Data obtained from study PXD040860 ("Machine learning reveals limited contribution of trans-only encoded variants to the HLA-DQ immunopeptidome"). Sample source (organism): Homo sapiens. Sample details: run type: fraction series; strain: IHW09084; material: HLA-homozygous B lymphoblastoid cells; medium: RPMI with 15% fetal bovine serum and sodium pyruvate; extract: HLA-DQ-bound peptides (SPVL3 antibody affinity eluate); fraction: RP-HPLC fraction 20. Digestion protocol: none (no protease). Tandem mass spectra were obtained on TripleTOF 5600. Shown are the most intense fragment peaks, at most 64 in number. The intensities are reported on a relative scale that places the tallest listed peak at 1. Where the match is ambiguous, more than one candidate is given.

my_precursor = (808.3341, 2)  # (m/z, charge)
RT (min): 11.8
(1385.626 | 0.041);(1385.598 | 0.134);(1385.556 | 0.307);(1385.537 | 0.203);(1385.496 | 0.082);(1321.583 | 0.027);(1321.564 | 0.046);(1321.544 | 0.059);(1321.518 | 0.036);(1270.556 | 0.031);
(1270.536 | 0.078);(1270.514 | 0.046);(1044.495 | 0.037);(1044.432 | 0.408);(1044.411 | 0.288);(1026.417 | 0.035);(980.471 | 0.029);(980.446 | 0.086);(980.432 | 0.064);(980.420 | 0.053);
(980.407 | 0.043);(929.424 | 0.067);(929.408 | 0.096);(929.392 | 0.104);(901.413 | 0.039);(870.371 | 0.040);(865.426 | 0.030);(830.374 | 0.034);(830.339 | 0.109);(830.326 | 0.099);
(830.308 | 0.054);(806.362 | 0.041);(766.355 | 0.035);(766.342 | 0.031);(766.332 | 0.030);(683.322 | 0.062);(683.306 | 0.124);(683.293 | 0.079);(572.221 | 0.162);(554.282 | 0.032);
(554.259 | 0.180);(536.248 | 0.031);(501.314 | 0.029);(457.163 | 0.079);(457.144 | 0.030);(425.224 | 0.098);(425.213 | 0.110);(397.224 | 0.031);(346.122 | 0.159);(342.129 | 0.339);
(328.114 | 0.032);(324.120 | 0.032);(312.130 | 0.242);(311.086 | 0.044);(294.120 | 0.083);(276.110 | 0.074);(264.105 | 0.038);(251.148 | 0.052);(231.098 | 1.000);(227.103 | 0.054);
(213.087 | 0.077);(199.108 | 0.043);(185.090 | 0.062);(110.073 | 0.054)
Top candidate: SSHLEEM[+15.9949]VDPEDPD (0.90)
PTMs: oxidation on M7 | Matched intensity: 62% | Bond coverage: 9 of 13 | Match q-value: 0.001 | Species: Homo sapiens | Order taken from the database: S1-H3, P10-E11, P13-D14
Identified fragments:
- 110.073: Imm-H
- 199.108: internal PE-CO
- 213.087: y2-H2O
- 227.103: internal PE
- 231.098: y2
- 294.120: b3-H2O
- 312.130: b3
- 324.120: internal DPE-H2O
- 328.114: y3-H2O
- 342.129: internal DPE
- 346.122: y3
- 425.213: b4
- 457.163: y4-H2O
- 536.248: b5-H2O
- 554.259: b5
- 572.221: y5
- 683.293: b6
- 766.342: b7-CH4SO
- 830.339: b7
- 901.413: a8
- 929.408: b8
- 980.432: b9-CH4SO
- 1026.417: b9-H2O
- 1044.432: b9
- 1270.536: b11
- 1321.564: b12-CH4SO
- 1385.556: b12